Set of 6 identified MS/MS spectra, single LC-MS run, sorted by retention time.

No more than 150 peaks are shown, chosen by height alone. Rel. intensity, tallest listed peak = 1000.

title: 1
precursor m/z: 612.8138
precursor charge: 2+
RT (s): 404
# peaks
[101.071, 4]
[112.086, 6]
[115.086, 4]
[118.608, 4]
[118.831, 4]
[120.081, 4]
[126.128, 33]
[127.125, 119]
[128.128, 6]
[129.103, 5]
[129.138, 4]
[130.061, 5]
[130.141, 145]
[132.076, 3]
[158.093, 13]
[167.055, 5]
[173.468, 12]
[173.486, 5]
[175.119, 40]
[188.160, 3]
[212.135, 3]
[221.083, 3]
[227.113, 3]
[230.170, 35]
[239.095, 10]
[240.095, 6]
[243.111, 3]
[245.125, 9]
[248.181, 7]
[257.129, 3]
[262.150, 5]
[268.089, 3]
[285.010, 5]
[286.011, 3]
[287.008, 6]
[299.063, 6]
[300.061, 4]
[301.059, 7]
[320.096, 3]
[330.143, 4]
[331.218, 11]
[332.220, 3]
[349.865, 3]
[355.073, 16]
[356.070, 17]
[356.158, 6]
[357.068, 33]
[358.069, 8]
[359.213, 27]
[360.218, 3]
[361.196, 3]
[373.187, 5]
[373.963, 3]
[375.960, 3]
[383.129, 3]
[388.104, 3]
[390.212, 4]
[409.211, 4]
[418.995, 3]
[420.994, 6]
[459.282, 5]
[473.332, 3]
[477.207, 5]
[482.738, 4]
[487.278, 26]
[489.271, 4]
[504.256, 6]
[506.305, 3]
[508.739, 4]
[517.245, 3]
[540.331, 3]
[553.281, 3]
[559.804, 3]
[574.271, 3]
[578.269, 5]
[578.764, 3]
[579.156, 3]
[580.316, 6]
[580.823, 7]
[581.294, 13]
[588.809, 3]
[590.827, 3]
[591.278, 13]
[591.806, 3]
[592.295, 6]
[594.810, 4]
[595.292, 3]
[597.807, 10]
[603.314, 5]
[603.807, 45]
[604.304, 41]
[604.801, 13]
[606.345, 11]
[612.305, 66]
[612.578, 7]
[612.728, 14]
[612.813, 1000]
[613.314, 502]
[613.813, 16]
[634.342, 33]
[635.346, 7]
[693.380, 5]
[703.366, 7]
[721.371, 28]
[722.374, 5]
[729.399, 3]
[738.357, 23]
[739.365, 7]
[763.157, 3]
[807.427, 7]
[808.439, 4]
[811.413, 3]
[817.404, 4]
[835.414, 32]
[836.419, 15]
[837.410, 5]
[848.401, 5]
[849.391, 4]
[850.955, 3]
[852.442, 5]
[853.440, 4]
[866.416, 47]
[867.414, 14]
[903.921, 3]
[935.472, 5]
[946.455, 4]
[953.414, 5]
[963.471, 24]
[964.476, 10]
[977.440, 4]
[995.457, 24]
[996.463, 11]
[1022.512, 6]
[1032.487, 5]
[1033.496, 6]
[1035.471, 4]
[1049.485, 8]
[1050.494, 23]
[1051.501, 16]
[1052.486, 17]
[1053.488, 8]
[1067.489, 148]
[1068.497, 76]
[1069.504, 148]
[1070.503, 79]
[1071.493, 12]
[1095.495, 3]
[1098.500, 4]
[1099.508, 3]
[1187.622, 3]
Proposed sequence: (tmt)-EQFSNQSR
How sure: very strong
Runners-up: nothing close
Formula: C48[13C]4H82N15[15N]O18 | Precursor error: +2.7 ppm | Matched intensity: 71% | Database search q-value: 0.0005 | Protein's organism: Chlamydomonas reinhardtii | Precursor neutral mass: 1223.613 Da | Residues the ladder does not order: none
Ions assigned:
612.81 prec++
613.31 prec++ 13C
130.14 tag reporter
127.13 tag reporter
866.42 y7
603.81 prec-H2O++
604.30 prec-H2O++ 13C
175.12 y1
230.17 intact tag
634.34 b3
126.13 tag reporter
835.41 b5
721.37 b4
359.21 b1
487.28 b2
963.47 b6
738.36 y6
1050.49 b7
613.81 prec++ 13C2
1051.50 b7 13C
836.42 b5 13C
867.41 y7 13C
158.09 y1-NH3
604.80 prec-H2O++ 13C2
591.28 y5
331.22 a1
606.35 a3
964.48 b6 13C
245.13 y2-NH3
635.35 b3 13C
739.37 y6 13C
703.37 b4-H2O
112.09 immonium R-NH3
128.13 tag reporter
1022.51 a7
504.26 y4
1033.50 b7-NH3
848.40 y7-H2O
1032.49 b7-H2O
459.28 a2
373.19 y3-NH3
693.38 a4
477.21 QFSN internal
262.15 y2
722.37 b4 13C
390.21 y3
101.07 immonium Q
129.14 tag reporter
849.39 y7-NH3
817.40 b5-H2O
946.46 b6-NH3
330.14 SNQ internal
120.08 immonium F
360.22 b1 13C
332.22 a1 13C

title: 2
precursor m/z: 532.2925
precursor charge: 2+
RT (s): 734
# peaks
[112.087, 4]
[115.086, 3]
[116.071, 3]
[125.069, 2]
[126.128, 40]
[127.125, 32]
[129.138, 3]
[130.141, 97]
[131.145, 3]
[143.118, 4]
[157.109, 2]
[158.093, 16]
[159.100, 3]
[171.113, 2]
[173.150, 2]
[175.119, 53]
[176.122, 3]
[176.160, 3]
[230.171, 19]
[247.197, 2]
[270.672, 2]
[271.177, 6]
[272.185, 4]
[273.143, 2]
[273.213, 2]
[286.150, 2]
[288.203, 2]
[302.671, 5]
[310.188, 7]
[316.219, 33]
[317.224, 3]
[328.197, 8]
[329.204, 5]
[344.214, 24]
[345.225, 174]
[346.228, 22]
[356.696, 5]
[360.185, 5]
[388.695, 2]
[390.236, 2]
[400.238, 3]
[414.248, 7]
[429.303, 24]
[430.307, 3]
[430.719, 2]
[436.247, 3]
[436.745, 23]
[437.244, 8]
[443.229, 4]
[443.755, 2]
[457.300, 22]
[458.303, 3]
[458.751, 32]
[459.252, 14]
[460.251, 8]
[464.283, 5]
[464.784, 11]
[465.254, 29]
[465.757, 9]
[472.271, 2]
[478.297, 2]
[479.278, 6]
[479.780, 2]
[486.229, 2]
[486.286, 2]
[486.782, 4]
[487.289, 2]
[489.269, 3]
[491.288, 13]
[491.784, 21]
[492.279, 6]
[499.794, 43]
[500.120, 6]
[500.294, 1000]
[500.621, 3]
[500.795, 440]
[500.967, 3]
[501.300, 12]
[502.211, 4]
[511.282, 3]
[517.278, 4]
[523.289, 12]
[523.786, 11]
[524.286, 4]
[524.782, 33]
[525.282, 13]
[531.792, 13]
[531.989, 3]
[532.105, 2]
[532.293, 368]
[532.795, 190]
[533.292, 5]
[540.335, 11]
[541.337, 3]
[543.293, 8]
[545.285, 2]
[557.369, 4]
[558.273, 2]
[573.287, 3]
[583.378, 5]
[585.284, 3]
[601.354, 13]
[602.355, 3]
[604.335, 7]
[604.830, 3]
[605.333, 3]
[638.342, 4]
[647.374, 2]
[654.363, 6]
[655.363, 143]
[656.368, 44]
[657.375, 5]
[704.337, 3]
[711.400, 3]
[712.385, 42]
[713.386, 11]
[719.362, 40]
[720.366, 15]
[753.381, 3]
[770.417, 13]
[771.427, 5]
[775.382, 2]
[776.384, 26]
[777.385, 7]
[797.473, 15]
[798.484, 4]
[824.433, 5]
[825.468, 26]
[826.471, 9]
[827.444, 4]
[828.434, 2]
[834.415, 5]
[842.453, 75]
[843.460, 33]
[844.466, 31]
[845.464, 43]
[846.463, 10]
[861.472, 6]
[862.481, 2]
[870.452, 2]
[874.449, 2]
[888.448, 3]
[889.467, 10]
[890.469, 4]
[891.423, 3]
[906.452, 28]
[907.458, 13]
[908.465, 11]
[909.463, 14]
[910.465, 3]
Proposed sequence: (tmt)-NLM(ox)DGLR
How sure: very strong
Runners-up: nothing close
Formula: C41[13C]4H79N12[15N]O14S | Precursor error: +0.9 ppm | Matched intensity: 79% | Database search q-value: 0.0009 | Protein's organism: Chlamydomonas reinhardtii | Precursor neutral mass: 1062.570 Da | Residues the ladder does not order: none
Ions assigned:
500.29 prec-CH4SO++
500.80 prec-CH4SO++ 13C
532.29 prec++
532.80 prec++ 13C
345.23 y3
655.36 b4-CH4SO
130.14 tag reporter
175.12 y1
656.37 b4-CH4SO 13C
712.39 b5-CH4SO
719.36 b4
126.13 tag reporter
316.22 a1
127.13 tag reporter
776.38 b5
825.47 b6-CH4SO
344.21 b1
429.30 a2
457.30 b2
346.23 y3 13C
230.17 intact tag
158.09 y1-NH3
720.37 b4 13C
523.29 prec-H2O++
501.30 prec-CH4SO++ 13C2
523.79 prec-H2O++ 13C
540.34 b3-CH4SO
713.39 b5-CH4SO 13C
889.47 b6
826.47 b6-CH4SO 13C
328.20 y3-NH3
543.29 y5-CH4SO
604.34 b3
777.39 b5 13C
271.18 y2-NH3
861.47 a6
533.29 prec++ 13C2
657.38 b4-CH4SO 13C2
890.47 b6 13C
112.09 immonium R-NH3
524.29 prec-H2O++ 13C2
443.23 y4-NH3
541.34 b3-CH4SO 13C
131.15 tag reporter
129.14 tag reporter
430.31 a2 13C
317.22 a1 13C
605.33 b3 13C
176.12 y1 13C
458.30 b2 13C
288.20 y2
862.48 a6 13C
157.11 y1-H2O

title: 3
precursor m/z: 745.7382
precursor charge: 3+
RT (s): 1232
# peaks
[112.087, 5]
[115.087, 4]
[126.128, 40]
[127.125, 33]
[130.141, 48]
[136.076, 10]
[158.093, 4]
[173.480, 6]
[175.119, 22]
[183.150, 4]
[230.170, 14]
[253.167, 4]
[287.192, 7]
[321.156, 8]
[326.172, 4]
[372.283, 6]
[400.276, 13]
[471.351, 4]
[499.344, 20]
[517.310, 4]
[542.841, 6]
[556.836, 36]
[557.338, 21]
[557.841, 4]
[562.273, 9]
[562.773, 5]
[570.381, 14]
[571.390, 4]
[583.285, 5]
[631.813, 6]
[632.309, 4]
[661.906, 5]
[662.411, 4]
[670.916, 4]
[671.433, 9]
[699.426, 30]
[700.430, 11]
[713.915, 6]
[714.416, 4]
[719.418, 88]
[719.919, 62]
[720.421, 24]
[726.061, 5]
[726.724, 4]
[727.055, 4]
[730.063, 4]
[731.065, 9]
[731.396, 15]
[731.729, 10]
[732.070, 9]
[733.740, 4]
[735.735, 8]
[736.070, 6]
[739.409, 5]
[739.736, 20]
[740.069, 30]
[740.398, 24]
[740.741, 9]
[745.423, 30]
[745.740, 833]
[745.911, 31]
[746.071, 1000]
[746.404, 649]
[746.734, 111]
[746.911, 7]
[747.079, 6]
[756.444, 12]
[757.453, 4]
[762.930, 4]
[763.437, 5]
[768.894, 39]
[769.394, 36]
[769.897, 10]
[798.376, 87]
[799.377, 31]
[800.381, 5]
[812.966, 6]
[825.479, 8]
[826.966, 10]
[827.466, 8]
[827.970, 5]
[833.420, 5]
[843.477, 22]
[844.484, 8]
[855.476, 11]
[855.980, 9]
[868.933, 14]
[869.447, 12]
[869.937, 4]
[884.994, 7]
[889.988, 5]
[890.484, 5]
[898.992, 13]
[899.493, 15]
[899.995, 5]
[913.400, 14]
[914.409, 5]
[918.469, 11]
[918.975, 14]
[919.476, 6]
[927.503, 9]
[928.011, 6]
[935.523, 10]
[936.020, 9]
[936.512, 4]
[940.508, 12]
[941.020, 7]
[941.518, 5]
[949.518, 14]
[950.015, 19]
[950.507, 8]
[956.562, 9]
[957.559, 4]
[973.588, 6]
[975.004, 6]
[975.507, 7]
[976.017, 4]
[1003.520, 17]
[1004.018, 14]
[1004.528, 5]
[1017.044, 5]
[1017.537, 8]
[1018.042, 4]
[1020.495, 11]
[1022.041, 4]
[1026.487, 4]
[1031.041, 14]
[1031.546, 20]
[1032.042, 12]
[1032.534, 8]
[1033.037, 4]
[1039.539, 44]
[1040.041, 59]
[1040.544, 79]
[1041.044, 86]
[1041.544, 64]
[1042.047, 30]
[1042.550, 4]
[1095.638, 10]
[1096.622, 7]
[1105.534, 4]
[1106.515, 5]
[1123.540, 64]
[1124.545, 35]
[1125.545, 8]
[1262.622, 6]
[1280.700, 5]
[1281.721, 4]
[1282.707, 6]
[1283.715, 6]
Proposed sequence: (tmt)-GLVAEGSLRPLDSQGSTYR
How sure: very strong
Runners-up: nothing close
Formula: C93[13C]4H160N27[15N]O32 | Precursor error: +3.1 ppm | Matched intensity: 83% | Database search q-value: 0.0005 | Protein's organism: Chlamydomonas reinhardtii | Precursor neutral mass: 2234.193 Da | Residues the ladder does not order: none
Ions assigned:
746.07 prec+++ 13C
745.74 prec+++
746.40 prec+++ 13C2
746.73 prec+++ 13C3
719.42 b12++
798.38 y7
1123.54 y10
719.92 b12++ 13C
130.14 tag reporter
126.13 tag reporter
768.89 y14++
556.84 b9++
769.39 y14++ 13C
1124.55 y10 13C
127.13 tag reporter
799.38 y7 13C
699.43 b5
740.07 prec-H2O+++ 13C
740.40 prec-H2O+++ 13C2
720.42 b12++ 13C2
175.12 y1
843.48 b7
557.34 b9++ 13C
739.74 prec-H2O+++
1031.55 b18++ 13C
499.34 b3
950.02 b17++ 13C
899.49 b16++ 13C
949.52 b17++
230.17 intact tag
918.98 y17++ 13C
868.93 y16++
570.38 b4
1031.04 b18++
913.40 y8
898.99 b16++
400.28 b2
1032.04 b18++ 13C2
756.44 b6
940.51 b17-H2O++
855.48 b15++
700.43 b5 13C
918.47 y17++
769.90 y14++ 13C2
1095.64 b9-NH3
826.97 b14++
136.08 immonium Y
671.43 a5
562.27 y10++
956.56 b8
855.98 b15++ 13C
844.48 b7 13C
827.47 b14++ 13C
1125.55 y10 13C2
321.16 y2-NH3
975.51 y18++ 13C
287.19 b1
372.28 a2
919.48 y17++ 13C2
1262.62 y11-NH3
975.00 y18++
631.81 y11-NH3++
889.99 b16-H2O++
900.00 b16++ 13C2
112.09 immonium R-NH3
1106.52 y10-NH3
890.48 b16-H2O++ 13C
583.29 y5
562.77 y10++ 13C
914.41 y8 13C
661.91 b11++
800.38 y7 13C2
763.44 b13++ 13C
833.42 y15++
827.97 b14++ 13C2
762.93 b13++
1022.04 b18-H2O++
326.17 PLD internal
957.56 b8 13C
557.84 b9++ 13C2
757.45 b6 13C
158.09 y1-NH3
571.39 b4 13C
1105.53 y10-H2O
976.02 y18++ 13C2
1026.49 y9
632.31 y11-NH3++ 13C
471.35 a3
662.41 b11++ 13C

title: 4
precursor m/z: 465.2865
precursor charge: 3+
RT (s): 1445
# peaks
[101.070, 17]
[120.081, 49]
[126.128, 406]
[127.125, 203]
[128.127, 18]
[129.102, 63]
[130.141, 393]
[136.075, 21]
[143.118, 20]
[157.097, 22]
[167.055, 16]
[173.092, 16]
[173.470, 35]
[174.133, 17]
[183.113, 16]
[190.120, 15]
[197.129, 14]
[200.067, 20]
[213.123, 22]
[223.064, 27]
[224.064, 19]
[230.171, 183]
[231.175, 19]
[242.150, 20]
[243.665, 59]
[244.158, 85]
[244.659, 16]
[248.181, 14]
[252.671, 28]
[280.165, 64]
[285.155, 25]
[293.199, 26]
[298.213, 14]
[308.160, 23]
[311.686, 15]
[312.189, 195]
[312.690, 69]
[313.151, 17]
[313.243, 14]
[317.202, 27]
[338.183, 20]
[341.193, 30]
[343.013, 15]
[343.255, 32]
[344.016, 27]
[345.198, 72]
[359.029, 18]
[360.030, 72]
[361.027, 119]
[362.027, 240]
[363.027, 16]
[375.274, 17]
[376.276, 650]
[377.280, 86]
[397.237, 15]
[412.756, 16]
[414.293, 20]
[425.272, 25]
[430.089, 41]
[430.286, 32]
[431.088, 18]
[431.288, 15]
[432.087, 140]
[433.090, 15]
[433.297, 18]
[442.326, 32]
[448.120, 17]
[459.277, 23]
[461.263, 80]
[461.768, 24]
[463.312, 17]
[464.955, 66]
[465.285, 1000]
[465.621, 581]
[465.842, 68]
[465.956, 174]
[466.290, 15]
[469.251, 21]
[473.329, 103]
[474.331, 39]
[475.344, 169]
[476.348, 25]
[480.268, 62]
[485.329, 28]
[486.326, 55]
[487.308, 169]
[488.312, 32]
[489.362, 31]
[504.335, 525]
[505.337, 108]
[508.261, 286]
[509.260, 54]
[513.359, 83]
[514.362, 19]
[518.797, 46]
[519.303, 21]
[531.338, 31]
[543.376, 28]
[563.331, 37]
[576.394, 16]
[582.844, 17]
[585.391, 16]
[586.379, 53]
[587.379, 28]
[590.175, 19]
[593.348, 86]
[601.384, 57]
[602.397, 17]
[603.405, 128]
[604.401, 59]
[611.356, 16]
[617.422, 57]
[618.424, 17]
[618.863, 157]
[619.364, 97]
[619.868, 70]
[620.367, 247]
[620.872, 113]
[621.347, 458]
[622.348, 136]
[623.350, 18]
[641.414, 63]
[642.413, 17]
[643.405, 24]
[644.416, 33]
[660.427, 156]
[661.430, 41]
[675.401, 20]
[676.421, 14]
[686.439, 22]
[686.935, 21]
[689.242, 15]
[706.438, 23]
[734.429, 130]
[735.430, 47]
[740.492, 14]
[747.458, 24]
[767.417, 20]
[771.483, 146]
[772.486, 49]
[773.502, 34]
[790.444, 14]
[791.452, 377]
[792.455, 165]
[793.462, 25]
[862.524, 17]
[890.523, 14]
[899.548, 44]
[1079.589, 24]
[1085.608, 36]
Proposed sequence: (tmt)-DYLLGVQK(tmt)
How sure: very strong
Runners-up: nothing close
Formula: C59[13C]8H110N12[15N]2O17 | Precursor error: -0.4 ppm | Matched intensity: 63% | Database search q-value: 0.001 | Protein's organism: Chlamydomonas reinhardtii | Precursor neutral mass: 1392.838 Da | Residues the ladder does not order: none
Ions assigned:
465.29 prec+++
376.28 y1
465.62 prec+++ 13C
504.34 y2
621.35 b3
126.13 tag reporter
130.14 tag reporter
791.45 b5
508.26 b2
127.13 tag reporter
230.17 intact tag
465.96 prec+++ 13C2
487.31 y2-NH3
792.46 b5 13C
660.43 y4
622.35 b3 13C
734.43 b4
603.41 y3
505.34 y2 13C
593.35 a3
377.28 y1 13C
244.16 y2-NH3++
345.20 b1
129.10 GV-CO internal
480.27 a2
486.33 y2-H2O
509.26 b2 13C
586.38 y3-NH3
735.43 b4 13C
661.43 y4 13C
488.31 y2-NH3 13C
252.67 y2++
587.38 y3-NH3 13C
317.20 a1
793.46 b5 13C2
285.16 GVQ internal
643.41 y4-NH3
706.44 a4
157.10 GV internal
136.08 immonium Y
231.18 intact tag 13C
128.13 tag reporter
623.35 b3 13C2
101.07 immonium Q
642.41 y4-H2O
862.52 a6
585.39 y3-H2O
244.66 y2-NH3++ 13C
466.29 prec+++ 13C3
890.52 b6

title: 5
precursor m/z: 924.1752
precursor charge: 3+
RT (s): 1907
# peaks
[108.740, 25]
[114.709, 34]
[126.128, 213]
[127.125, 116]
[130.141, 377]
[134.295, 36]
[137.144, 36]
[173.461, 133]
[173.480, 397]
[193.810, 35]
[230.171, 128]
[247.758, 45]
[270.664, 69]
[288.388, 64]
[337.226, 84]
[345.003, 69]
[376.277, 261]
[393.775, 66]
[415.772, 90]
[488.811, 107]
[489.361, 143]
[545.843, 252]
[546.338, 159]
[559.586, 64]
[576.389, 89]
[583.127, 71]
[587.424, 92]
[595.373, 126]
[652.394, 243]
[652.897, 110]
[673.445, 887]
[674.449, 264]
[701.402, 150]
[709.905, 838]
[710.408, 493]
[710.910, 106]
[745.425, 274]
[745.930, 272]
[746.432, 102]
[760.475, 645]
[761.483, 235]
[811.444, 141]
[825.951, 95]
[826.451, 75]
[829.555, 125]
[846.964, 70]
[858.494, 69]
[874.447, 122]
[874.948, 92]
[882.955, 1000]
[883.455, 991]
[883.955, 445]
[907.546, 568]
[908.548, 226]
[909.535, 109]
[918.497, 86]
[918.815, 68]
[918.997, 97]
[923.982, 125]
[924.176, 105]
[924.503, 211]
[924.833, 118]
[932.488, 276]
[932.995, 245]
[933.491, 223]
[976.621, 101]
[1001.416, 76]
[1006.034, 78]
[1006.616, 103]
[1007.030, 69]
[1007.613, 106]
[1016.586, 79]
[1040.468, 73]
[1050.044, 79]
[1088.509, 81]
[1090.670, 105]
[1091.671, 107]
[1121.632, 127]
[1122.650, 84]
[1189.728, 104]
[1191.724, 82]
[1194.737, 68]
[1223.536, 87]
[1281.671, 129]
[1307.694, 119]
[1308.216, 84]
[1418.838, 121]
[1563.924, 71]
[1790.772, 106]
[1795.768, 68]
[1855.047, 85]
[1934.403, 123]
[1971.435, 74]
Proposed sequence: (tmt)-K(tmt)IEFNVNDAC(cam)DVFSPSLK(tmt)
How sure: very strong
Runners-up: nothing close
Formula: C116[13C]12H203N26[15N]3O36S | Precursor error: +2.1 ppm | Matched intensity: 76% | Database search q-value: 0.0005 | Precursor neutral mass: 2769.504 Da | Residues the ladder does not order: I2-E3
Ions assigned:
882.96 b11++
883.46 b11++ 13C
673.45 y4
709.91 b8++
760.48 y5
907.55 y6
710.41 b8++ 13C
883.96 b11++ 13C2
130.14 tag reporter
932.49 b12++
745.43 b9++
745.93 b9++ 13C
674.45 y4 13C
376.28 y1
545.84 b5++
933.00 b12++ 13C
652.39 b7++
761.48 y5 13C
908.55 y6 13C
933.49 b12++ 13C2
126.13 tag reporter
924.50 prec+++ 13C
701.40 b8-NH3++
489.36 y2
1281.67 y9
230.17 intact tag
1121.63 y8
595.37 b6++
829.56 b3
874.45 b11-NH3++
924.83 prec+++ 13C2
127.13 tag reporter
652.90 b7++ 13C
1091.67 b5 13C
488.81 b4++
710.91 b8++ 13C2
1007.61 y7 13C
1090.67 b5
924.18 prec+++
1189.73 b6
1006.62 y7
746.43 b9++ 13C2
976.62 b4
587.42 b1
874.95 b11-NH3++ 13C
576.39 y3
918.50 prec-NH3+++
337.23 y4++
1006.03 b13++

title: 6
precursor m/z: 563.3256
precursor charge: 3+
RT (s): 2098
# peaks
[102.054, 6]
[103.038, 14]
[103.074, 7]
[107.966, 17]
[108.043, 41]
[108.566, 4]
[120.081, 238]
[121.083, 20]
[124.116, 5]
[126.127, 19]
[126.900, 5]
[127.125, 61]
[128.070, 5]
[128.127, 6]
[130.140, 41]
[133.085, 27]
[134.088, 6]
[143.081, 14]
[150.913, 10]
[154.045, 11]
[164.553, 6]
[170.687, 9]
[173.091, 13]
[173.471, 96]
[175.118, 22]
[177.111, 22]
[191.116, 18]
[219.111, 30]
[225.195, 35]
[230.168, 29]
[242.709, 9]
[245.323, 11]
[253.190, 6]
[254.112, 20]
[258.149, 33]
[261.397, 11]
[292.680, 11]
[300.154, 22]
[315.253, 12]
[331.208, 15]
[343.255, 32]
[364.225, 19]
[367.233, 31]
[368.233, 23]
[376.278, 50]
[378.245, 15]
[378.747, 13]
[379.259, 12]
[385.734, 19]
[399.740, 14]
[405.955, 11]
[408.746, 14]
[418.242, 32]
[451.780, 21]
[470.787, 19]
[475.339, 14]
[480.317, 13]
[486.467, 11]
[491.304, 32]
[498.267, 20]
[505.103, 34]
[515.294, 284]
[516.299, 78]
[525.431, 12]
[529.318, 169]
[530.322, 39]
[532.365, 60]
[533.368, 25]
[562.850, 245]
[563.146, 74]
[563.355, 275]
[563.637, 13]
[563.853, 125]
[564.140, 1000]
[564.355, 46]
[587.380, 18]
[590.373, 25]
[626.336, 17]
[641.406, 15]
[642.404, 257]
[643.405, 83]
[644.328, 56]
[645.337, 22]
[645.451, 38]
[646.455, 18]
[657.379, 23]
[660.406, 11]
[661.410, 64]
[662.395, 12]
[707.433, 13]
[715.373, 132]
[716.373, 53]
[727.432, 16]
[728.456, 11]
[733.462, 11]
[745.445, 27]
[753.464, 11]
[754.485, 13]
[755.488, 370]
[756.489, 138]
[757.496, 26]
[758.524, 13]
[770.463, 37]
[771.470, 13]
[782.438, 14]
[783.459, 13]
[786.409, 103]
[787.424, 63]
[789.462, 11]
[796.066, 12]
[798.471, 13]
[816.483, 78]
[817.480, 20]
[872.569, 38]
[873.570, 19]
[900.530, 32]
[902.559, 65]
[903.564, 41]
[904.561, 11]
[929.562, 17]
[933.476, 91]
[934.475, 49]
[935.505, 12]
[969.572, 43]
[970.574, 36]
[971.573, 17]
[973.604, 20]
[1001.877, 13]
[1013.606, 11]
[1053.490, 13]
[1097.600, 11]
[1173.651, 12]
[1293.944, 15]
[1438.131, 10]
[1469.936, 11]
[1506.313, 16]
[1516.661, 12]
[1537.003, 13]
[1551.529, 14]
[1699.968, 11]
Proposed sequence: (tmt)-LADILFAAEPGSVR
How sure: very strong
Runners-up: nothing close
Formula: C74[13C]4H127N18[15N]O22 | Precursor error: +2.5 ppm | Matched intensity: 43% | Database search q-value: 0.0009 | Protein's organism: Chlamydomonas reinhardtii | Precursor neutral mass: 1686.955 Da | Residues the ladder does not order: A2-D3, G11-V13
Ions assigned:
755.49 b5
515.29 y5
642.40 b4
120.08 immonium F
529.32 b3
756.49 b5 13C
715.37 y7
786.41 y8
933.48 y9
643.41 b4 13C
516.30 y5 13C
902.56 b6
127.13 tag reporter
644.33 y6
716.37 y7 13C
934.48 y9 13C
903.56 b6 13C
130.14 tag reporter
530.32 b3 13C
258.15 y5++
343.26 b1
418.24 y4
219.11 FA internal
230.17 intact tag
757.50 b5 13C2
175.12 y1
645.34 y6 13C
300.15 ADI internal
498.27 y5-NH3
121.08 immonium F 13C
973.60 b7
126.13 tag reporter
191.12 FA-CO internal
626.34 y6-H2O
143.08 AA internal
904.56 b6 13C2
102.05 immonium E
128.13 tag reporter

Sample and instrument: Biological source: Chlamydomonas reinhardtii. Recorded for this sample: material: extracellular vesicles from culture medium. The digestion used trypsin. Spectra were recorded on Orbitrap Fusion using HCD fragmentation.